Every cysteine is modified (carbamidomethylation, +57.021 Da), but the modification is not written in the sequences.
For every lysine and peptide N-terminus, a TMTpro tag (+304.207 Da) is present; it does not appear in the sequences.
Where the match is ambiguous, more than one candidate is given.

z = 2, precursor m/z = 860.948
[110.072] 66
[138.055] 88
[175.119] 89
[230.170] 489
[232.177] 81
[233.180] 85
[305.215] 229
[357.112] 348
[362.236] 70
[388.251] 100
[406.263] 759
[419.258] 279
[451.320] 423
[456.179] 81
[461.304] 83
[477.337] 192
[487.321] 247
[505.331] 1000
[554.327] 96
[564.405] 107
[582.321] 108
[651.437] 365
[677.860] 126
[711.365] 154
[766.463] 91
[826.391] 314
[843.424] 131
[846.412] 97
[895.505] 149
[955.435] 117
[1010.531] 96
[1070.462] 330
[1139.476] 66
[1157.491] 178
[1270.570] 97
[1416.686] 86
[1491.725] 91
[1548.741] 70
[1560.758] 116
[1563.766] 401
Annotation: whole tag 305.215, b1 419.258, y1 451.320, a2 554.327, y2 564.405, b2 582.321, y3 651.437, b3 711.365, y4 766.463, b4 826.391, y5 895.505, b5 955.435, y6 1010.531, b6 1070.462, b7-H2O 1139.476, b7 1157.491, b8 1270.570
Possible peptides:
1. NYEDEDSLK (very strong)
Modified residues: only the fixed ones; Chemical formula: C62[13C]14H119N13[15N]4O27; Calculated mass: 1719.8812 Da; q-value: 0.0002; Source protein: DNA topoisomerase 2-alpha (TOP2A, P11388)

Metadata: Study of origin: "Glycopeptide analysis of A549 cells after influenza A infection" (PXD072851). Conditions of this sample: organism: Homo sapiens; influenza A virus; strain: A549; material: cells; fraction: F13. Proteins were cut into peptides with trypsin. Fragmented by HCD.